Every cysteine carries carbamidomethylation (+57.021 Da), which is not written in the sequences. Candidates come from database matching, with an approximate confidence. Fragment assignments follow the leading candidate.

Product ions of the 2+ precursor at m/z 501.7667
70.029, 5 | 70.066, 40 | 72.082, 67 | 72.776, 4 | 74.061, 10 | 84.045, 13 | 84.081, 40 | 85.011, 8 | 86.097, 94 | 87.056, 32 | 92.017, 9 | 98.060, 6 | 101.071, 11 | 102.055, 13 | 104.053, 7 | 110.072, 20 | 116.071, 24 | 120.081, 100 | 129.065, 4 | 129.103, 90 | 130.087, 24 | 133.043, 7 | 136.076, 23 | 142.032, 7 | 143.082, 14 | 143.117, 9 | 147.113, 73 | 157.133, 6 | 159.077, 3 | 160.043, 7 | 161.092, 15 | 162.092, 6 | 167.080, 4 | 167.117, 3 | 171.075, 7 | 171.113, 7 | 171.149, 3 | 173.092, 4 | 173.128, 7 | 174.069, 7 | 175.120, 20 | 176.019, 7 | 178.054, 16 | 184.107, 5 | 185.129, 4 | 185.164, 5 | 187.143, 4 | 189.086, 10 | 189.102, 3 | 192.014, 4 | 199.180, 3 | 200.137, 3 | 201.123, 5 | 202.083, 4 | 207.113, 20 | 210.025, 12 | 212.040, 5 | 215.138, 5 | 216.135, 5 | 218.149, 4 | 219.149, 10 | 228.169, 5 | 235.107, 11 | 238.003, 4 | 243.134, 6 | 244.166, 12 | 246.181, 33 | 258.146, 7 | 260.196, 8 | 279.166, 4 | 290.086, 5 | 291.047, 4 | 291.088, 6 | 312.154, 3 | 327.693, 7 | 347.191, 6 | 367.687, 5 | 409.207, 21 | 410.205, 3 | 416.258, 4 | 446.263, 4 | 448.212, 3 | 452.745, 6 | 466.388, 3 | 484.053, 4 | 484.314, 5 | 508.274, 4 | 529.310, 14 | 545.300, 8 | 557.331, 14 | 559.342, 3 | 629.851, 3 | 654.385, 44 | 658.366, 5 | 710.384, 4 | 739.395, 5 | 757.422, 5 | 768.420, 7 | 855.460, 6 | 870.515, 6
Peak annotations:
imm(P)	70.07
imm(V)	72.08
imm(K-NH3)	84.08
imm(N)	87.06
imm(F)	120.08
y1-H2O	129.10
y1-NH3	130.09
y1	147.11
a2	207.11
y2-H2O	228.17
b2	235.11
y2	246.18
y5++	279.17
int PVD	312.15
y6++	327.69
int PPVD	409.21
int PPVDV	508.27
y5	557.33
y6	654.39
y7	768.42
y8	855.46
Candidate: FSNPPVDVK (confident, 99%)
Theoretical neutral mass: 1001.5182 Da; Share of listed intensity explained: 50%; Bonds covered: 6 of 8; Precursor neutral mass: 1001.519 Da

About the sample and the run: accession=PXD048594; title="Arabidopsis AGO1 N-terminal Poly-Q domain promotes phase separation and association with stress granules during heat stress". The material is from Arabidopsis thaliana. GFP-trap magnetic IP from ground seedlings, on-bead trypsin digestion, nanoLC-MS/MS on Q Exactive Plus with EASY-nanoLC 1000; Mascot and Proline spectral counts. The sample: material: seedlings, GFP immunoprecipitate. The protease here was trypsin. What were the spectra measured on? Q Exactive Plus.